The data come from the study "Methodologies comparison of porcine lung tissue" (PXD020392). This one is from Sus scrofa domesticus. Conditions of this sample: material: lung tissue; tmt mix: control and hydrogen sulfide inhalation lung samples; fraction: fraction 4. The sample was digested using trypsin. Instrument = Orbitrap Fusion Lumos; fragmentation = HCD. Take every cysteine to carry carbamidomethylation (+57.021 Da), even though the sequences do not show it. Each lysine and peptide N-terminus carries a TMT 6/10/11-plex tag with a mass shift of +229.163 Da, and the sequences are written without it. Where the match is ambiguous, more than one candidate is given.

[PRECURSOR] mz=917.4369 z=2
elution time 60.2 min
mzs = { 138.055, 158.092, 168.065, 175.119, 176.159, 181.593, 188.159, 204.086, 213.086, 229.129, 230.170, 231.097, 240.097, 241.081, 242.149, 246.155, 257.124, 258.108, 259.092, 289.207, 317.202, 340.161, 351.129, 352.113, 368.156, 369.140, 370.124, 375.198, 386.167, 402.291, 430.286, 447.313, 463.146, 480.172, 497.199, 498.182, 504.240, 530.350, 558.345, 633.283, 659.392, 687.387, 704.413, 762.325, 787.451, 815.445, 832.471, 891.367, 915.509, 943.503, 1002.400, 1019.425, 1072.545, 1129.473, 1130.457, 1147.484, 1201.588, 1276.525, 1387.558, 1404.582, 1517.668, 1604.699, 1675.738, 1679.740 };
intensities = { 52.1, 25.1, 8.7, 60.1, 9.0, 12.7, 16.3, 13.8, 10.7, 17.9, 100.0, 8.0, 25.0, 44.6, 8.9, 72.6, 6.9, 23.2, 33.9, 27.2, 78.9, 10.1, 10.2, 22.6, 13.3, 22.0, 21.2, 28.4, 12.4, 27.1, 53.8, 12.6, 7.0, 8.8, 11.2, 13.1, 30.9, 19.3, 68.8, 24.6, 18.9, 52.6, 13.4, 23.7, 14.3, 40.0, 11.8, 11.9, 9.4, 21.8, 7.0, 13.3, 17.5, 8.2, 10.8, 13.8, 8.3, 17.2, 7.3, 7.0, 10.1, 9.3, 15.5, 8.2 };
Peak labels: y1+ +R = 175.119, y2+ +A = 246.155, y3+ +E = 375.198, y4+ +E = 504.240, y5+ +E = 633.283, y6+ +E = 762.325, y7+ +E = 891.367, y8+ +Q = 1019.425, y9+ +Q = 1147.484, y10+ +E = 1276.525, y11+ +Q = 1404.582, y12+ +L = 1517.668, b1+ +S = 317.202, b2+ +L = 430.286, b3+ +Q = 558.345, b4+ +E = 687.387, b5+ +Q = 815.445, b6+ +Q = 943.503, b7+ +E = 1072.545, b8+ +E = 1201.588, y1-NH3+ = 158.092, y2-NH3+ = 229.129, y8-NH3+ = 1002.400, y9-H2O+ = 1129.473, y9-NH3+ = 1130.457, y11-NH3+ = 1387.558, a1+ = 289.207, a2+ = 402.291, a3+ = 530.350, a4+ = 659.392, a5+ = 787.451, a6+ = 915.509, internal-EE-CO = 231.097, internal-QE-H2O = 240.097, internal-EE-H2O = 241.081, internal-LQ = 242.149, internal-QQ = 257.124, internal-QE = 258.108, internal-EE = 259.092, internal-QEQ-H2O = 368.156, internal-QEQ = 386.167, tag ion = 230.170
Putative IDs:
#1 SLQEQQEEEEEAR (0.99)
Modified residues: only the fixed ones
Chemical formula: C71[13C]4H121N20[15N]O32
Theoretical neutral mass: 1832.8591 Da
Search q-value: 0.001
Precursor neutral mass: 1832.859 Da
Cleavage: one end was not made by the enzyme
Residues whose order the peaks leave open: none